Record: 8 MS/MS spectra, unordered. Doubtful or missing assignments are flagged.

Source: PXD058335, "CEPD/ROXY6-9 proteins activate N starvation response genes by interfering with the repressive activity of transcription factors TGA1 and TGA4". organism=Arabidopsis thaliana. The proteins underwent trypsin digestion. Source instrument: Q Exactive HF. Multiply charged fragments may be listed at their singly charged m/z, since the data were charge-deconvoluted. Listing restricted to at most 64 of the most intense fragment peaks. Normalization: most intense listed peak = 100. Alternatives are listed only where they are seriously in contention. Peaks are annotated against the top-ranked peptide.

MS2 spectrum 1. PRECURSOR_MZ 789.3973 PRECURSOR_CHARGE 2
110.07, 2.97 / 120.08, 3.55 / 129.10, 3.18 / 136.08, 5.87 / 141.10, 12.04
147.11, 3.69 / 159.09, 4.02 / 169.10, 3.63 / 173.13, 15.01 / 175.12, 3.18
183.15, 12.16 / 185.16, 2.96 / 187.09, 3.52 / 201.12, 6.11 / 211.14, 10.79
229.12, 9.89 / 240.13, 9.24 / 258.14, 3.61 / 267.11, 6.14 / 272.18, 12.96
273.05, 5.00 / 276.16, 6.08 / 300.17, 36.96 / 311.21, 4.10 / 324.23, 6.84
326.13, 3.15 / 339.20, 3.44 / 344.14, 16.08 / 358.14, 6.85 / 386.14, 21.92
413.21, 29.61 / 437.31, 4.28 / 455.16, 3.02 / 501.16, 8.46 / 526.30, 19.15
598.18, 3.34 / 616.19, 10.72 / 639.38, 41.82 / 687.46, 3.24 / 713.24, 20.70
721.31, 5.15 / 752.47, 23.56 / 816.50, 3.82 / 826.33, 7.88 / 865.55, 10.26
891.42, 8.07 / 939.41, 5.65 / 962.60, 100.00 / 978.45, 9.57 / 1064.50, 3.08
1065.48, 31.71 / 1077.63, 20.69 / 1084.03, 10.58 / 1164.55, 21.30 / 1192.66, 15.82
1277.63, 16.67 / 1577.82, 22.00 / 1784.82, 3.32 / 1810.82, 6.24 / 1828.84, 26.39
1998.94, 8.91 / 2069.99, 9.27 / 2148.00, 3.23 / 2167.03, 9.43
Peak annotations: y1 +K at 147.11, y2 +E at 276.16, y4 +IH at 526.30, y5 +L at 639.38, y6 +I at 752.47, y7 +L at 865.55, y8 +P at 962.60, y9 +D at 1077.63, y10 +D at 1192.66, b2 +C(+39.99)E at 273.05, b3 +L at 386.14, b4 +D at 501.16, b5 +D at 616.19, b6 +P at 713.24, b7 +L at 826.33, b8 +I at 939.41, y1-18 at 129.10, y2-18 at 258.14, b5-18 at 598.18, a3 at 358.14, int(PL-28) at 183.15, int(LD-28) at 201.12, int(PL) at 211.14, int(LD) at 229.12, int(HE) at 267.11, int(PLI) at 324.23, int(LDD) at 344.14, int(PLIL) at 437.31, int(PLILIH) at 687.46, imm(H) at 110.07
Potential peptides:
1) C(+39.99)ELDDPLILIHEK, 75%
2) something unlisted, 25%
Observed mass: 1576.780 Da

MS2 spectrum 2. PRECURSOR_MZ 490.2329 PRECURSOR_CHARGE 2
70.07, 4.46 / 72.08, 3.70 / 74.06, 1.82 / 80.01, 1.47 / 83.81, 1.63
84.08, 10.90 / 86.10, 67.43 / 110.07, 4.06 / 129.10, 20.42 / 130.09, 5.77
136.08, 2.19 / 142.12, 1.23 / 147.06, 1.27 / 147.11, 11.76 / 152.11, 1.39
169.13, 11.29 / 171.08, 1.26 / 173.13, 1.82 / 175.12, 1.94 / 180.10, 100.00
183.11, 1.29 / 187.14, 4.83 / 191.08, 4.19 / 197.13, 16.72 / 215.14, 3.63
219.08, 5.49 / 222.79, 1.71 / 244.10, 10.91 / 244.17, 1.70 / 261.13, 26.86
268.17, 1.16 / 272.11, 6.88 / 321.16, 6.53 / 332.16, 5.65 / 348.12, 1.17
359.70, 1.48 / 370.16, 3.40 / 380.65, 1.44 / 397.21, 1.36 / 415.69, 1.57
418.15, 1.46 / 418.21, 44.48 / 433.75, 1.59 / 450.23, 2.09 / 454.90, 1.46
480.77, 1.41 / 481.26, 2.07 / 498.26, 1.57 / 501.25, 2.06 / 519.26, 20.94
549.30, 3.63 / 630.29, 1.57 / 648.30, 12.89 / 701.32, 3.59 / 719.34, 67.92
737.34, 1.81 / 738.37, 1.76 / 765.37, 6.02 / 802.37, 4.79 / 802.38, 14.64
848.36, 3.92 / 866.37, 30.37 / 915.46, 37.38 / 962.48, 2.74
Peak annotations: y1 +K at 147.11, y2 +C(+71.04) at 321.16, y3 +P at 418.21, y4 +T at 519.26, y5 +E at 648.30, y6 +A at 719.34, y7 +M(+15.99) at 866.37, b2 +LM(+15.99) at 261.13, b3 +A at 332.16, y1-18 at 129.10, y1-17 at 130.09, y4-18 at 501.25, y5-18 at 630.29, y7-64 at 802.38, y7-18 at 848.36, b2-64 at 197.13, b3-64 at 268.17, b4-64 at 397.21, b5-64 at 498.26, int(M(+15.99)A-28) at 191.08, int(M(+15.99)A) at 219.08, int(PC(+71.04)) at 272.11, int(M(+15.99)AE) at 348.12, imm(P) at 70.07, imm(T) at 74.06, imm(K-17) at 84.08, imm(L/I) at 86.10
Potential peptides:
1) LM(+15.99)AETPC(+71.04)K, 90%
Formula: C40H70N10O14S2
Precursor error: -0.2 ppm
Observed mass: 978.451 Da

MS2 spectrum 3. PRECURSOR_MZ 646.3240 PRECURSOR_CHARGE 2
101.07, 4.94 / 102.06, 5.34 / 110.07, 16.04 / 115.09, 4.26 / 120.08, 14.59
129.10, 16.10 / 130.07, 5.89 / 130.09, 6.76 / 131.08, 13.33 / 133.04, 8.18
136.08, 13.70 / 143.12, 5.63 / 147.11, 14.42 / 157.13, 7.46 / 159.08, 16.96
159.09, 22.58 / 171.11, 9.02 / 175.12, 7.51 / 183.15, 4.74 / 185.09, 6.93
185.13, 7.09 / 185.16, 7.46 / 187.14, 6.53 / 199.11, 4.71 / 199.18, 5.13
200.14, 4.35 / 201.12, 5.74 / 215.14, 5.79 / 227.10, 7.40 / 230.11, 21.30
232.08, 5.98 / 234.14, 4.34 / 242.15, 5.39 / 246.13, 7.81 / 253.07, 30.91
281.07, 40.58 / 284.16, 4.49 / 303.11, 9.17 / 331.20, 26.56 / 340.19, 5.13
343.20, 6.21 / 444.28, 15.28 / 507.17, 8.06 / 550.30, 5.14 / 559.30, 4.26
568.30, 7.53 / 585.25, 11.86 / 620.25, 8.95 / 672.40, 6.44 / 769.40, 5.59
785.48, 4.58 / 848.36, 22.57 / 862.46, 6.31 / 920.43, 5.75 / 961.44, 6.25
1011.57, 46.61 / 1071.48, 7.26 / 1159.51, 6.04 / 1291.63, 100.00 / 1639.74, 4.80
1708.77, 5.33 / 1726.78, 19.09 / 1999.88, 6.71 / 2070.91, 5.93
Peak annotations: y1 +K at 147.11, y2 +S at 234.14, y3 +P at 331.20, y4 +L at 444.28, y5 +D at 559.30, y6 +L at 672.40, y7 +I at 785.48, y9 +PE at 1011.57, b2 +C(+39.99)H at 281.07, b4 +PE at 507.17, b5 +I at 620.25, b7 +LD at 848.36, b8 +L at 961.44, y1-18 at 129.10, y1-17 at 130.09, a2 at 253.07, p at 1291.63, int(PEI) at 340.19, imm(E) at 102.06, imm(H) at 110.07
Potential peptides:
1) C(+39.99)HPEILDLPSK, 75%
2) something unlisted, 25%
Observed mass: 1290.633 Da

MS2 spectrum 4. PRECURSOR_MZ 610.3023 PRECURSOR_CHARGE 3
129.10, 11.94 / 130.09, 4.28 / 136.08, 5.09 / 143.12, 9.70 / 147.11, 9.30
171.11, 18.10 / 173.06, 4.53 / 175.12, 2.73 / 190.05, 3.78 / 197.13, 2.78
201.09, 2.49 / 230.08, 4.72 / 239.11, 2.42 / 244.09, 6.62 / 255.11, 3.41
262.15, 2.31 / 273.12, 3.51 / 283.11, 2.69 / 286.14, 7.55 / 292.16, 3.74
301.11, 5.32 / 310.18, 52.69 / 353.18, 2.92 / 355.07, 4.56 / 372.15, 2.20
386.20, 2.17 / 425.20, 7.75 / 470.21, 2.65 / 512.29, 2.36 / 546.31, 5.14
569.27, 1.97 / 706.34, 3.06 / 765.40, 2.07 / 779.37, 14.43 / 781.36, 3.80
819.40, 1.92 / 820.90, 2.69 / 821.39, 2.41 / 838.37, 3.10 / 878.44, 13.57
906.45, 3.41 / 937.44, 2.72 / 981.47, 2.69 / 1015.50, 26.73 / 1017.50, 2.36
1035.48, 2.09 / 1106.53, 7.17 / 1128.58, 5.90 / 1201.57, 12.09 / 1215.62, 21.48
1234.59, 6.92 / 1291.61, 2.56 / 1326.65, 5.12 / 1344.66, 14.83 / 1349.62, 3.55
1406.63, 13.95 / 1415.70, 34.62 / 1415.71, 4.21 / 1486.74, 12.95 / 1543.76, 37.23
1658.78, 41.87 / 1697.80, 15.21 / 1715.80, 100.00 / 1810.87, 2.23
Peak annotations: y1 +K at 147.11, y2 +Y at 310.18, y3 +D at 425.20, y4 +K(+226.08) at 779.37, y5 +V at 878.44, y6 +H at 1015.50, y7 +L at 1128.58, y8 +S at 1215.62, y9 +E at 1344.66, y10 +A at 1415.70, y11 +A at 1486.74, y12 +G at 1543.76, y13 +D at 1658.78, y14 +G at 1715.80, b2 +LG at 171.11, b3 +D at 286.14, y1-18 at 129.10, y1-17 at 130.09, y2-18 at 292.16, y9-18 at 1326.65, y13-18(2+) at 820.90, y13-17(2+) at 821.39, y14-18 at 1697.80, a2 at 143.12, int(GD) at 173.06, int(AE) at 201.09, int(GDG) at 230.08, int(DGA) at 244.09, int(GDGA) at 301.11, int(K(+226.08)D) at 470.21, int(VK(+226.08)D) at 569.27, int(HVK(+226.08)D) at 706.34, imm(Y) at 136.08
Potential peptides:
1) LGDGAAESLHVK(+226.08)DYK, 90%
Formula: C80H125N21O26S
Precursor error: +1.4 ppm
Observed mass: 1827.885 Da

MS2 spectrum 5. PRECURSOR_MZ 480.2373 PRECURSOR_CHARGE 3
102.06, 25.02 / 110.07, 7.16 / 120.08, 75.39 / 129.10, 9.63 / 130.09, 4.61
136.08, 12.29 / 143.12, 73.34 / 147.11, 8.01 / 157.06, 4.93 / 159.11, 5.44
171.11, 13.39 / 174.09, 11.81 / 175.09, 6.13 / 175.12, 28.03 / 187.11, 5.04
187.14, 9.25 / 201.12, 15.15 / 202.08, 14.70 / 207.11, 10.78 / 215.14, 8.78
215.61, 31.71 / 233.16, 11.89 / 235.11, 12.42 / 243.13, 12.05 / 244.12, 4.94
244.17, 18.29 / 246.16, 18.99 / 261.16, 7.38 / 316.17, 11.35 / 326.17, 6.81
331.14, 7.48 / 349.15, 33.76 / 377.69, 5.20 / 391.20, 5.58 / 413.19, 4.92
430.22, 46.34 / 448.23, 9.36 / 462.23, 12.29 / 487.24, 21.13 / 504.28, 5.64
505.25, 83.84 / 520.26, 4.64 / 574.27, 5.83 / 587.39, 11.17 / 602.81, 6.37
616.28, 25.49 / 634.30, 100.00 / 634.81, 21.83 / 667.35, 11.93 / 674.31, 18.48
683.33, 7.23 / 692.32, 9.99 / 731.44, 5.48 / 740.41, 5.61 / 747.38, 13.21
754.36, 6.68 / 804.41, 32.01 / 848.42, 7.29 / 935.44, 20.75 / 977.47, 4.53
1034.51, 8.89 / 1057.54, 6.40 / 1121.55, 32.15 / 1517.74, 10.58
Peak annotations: y1 +R at 175.12, y2 +A at 246.16, y3 +W(+15.99) at 448.23, y4 +G at 505.25, y5 +E at 634.30, y6 +L at 747.38, y7 +T at 848.42, y8 +E at 977.47, b2 +NS at 202.08, b3 +F at 349.15, b4 +I at 462.23, b6 +ET at 692.32, y3-18 at 430.22, y4-18 at 487.24, y5-18 at 616.28, b3-18 at 331.14, b6-18 at 674.31, a2 at 174.09, int(TL-28) at 187.14, int(SF-28) at 207.11, int(TL) at 215.14, int(FI-28) at 233.16, int(SF) at 235.11, int(IE) at 243.13, int(FI) at 261.16, imm(E) at 102.06, imm(F) at 120.08
Potential peptides:
1) NSFIETLEGW(+15.99)AR, 90%
Formula: C64H95N17O21
Precursor error: +0.9 ppm
Observed mass: 1437.690 Da

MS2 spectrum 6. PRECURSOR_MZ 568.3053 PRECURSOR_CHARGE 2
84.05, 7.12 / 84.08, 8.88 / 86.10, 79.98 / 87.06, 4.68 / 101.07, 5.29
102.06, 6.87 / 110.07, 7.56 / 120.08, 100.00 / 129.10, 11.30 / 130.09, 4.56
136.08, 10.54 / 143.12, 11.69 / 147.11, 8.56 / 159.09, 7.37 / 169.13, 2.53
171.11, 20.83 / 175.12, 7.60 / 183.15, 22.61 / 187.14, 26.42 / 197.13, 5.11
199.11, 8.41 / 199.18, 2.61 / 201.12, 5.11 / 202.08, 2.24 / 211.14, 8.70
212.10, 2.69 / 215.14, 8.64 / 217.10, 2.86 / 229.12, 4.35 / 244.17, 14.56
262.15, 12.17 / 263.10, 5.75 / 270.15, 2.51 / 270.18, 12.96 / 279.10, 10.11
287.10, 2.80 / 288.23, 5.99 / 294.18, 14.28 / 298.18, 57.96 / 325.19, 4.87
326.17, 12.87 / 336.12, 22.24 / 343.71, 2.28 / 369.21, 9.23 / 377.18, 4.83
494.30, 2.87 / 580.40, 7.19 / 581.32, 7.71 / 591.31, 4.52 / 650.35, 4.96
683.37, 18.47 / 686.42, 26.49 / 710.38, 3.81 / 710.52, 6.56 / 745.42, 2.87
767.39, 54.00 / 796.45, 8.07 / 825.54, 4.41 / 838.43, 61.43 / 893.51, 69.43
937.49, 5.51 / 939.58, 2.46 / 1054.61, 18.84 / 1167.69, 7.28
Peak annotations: y1 +K at 147.11, y2 +F at 294.18, y4 +SL at 494.30, y5 +S at 581.32, y6 +E at 710.38, y7 +G at 767.39, y8 +A at 838.43, y9 +V at 937.49, b2 +(+27.99)-GI at 199.11, b3 +V at 298.18, b4 +A at 369.21, y1-18 at 129.10, y1-17 at 130.09, a2 at 171.11, a3 at 270.18, int(SL) at 201.12, imm(E-18) at 84.05, imm(K-17) at 84.08, imm(L/I) at 86.10, imm(E) at 102.06, imm(F) at 120.08
Potential peptides:
1) (+27.99)-GIVAGESSLFK, 85%
2) something unlisted, 15%
Formula: C51H82N12O17
Precursor error: +3.5 ppm
Observed mass: 1134.596 Da

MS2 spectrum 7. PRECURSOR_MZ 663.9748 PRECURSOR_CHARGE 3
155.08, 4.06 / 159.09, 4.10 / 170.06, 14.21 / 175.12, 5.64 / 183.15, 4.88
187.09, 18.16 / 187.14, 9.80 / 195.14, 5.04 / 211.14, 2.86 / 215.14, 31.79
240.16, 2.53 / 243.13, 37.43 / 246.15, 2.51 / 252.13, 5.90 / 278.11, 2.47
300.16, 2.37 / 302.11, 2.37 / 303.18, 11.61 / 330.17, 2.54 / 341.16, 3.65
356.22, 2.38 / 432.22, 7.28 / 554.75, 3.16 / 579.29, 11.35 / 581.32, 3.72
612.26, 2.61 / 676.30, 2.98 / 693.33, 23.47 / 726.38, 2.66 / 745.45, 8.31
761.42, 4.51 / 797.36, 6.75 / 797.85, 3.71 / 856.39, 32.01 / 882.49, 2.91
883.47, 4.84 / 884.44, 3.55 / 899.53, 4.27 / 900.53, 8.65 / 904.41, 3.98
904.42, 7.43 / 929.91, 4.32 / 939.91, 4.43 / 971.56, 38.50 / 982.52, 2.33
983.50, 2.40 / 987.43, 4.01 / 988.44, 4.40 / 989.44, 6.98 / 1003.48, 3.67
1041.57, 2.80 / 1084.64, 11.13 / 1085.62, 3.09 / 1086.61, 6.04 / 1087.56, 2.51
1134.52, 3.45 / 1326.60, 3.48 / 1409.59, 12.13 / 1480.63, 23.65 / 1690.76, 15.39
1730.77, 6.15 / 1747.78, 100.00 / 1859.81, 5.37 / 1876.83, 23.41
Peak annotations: y1 +R at 175.12, y2 +Q at 303.18, y3 +E at 432.22, y4 +F at 579.29, y5 +N at 693.33, y6 +Y at 856.39, y7 +M at 987.43, y9(2+) +D(+21.98)V at 612.26, y10 +W at 1409.59, y11 +A at 1480.63, y12(2+) +I at 797.36, y13 +P at 1690.76, y14 +G at 1747.78, y15 +E at 1876.83, b2 +LE at 243.13, b3 +G at 300.16, b6 +PIA at 581.32, b8 +WD(+21.98) at 904.42, b9 +V at 1003.48, b10 +M at 1134.52, y5-17 at 676.30, y14-17 at 1730.77, y15-17 at 1859.81, y15-18(2+) at 929.91, a2 at 215.14, int(GP) at 155.08, int(PI-28) at 183.15, int(PI) at 211.14, int(YN) at 278.11, imm(W) at 159.09, y7 M+1 at 988.44
Potential peptides:
1) LEGPIAWDVMYNFEQR and a sodium ion in place of a proton (+21.982 Da), position not fixed by the fragments, 90%
Observed mass: 1988.903 Da

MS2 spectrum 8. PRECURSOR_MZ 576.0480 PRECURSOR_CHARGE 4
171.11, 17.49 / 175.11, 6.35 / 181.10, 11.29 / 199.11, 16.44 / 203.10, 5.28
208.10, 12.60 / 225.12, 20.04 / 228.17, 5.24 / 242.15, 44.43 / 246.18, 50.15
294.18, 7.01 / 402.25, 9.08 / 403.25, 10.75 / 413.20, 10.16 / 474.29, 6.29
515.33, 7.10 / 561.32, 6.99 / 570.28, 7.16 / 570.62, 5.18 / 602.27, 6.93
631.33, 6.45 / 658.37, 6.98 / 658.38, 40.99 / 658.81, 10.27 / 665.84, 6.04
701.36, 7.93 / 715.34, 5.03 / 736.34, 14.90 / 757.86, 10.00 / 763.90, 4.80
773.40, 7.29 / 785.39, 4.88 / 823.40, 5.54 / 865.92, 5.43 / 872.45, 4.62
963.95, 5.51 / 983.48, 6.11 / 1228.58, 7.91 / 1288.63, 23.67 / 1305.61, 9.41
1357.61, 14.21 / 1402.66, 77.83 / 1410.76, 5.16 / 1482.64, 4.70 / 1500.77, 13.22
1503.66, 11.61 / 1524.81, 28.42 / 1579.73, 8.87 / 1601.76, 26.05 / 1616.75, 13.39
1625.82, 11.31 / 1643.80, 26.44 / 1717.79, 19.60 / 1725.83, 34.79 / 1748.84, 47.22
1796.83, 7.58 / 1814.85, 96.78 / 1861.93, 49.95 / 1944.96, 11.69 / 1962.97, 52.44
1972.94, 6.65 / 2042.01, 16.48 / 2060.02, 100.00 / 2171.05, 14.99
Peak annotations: y2 +VK at 246.18, y4 +LD at 474.29, y5 +S at 561.32, y6 +P at 658.38, y14 at 1601.76, y15 +F at 1748.84, y16 +I at 1861.93, y17 +T at 1962.97, y18 +P at 2060.02, b2 +LQ at 242.15, b14 at 1643.80, y2-18 at 228.17, y15-18(2+) at 865.92, y17-18 at 1944.96, y18-18 at 2042.01, y19-17 at 2171.05, b2-17 at 225.12, int(PT-28) at 171.11, int(PT-18) at 181.10, int(PT) at 199.11, int(PSLD) at 413.20
Potential peptides:
1) LQPTIFSSYQLLVDPSLDVK + a calcium ion in place of two protons (+37.947 Da) (site open), 40%
2) something unlisted, 60%
Observed mass: 2300.163 Da